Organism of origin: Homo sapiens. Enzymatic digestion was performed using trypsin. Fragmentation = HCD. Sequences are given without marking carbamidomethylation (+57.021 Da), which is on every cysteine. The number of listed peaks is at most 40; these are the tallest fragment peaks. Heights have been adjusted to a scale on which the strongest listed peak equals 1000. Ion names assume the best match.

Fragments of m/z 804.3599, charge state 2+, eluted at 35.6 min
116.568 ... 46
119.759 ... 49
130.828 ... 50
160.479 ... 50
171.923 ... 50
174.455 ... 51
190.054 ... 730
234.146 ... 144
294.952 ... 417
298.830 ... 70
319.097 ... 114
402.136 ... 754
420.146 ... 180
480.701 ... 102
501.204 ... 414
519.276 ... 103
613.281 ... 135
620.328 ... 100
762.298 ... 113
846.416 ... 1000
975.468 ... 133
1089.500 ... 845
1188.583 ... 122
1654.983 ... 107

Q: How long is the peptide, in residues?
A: 14 residues in total.

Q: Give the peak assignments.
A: [(846.416, "y8"), (1089.500, "y10"), (402.136, "b3-18"), (190.054, "b1"), (501.204, "b4-18"), (420.146, "b3"), (234.146, "y2"), (613.281, "int. PETGEV"), (975.468, "y9"), (1188.583, "y11"), (319.097, "b2"), (762.298, "b6"), (519.276, "y5"), (620.328, "y6")]

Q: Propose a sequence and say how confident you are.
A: [+42.0106]-M[+15.9949]ETVNEPETGEVSK (confident, 99%)

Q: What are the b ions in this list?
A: b1, b2, b3 and b6.

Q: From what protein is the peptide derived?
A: Glutamate-rich protein 2 (ERICH2, A1L162), residues 1 to 14.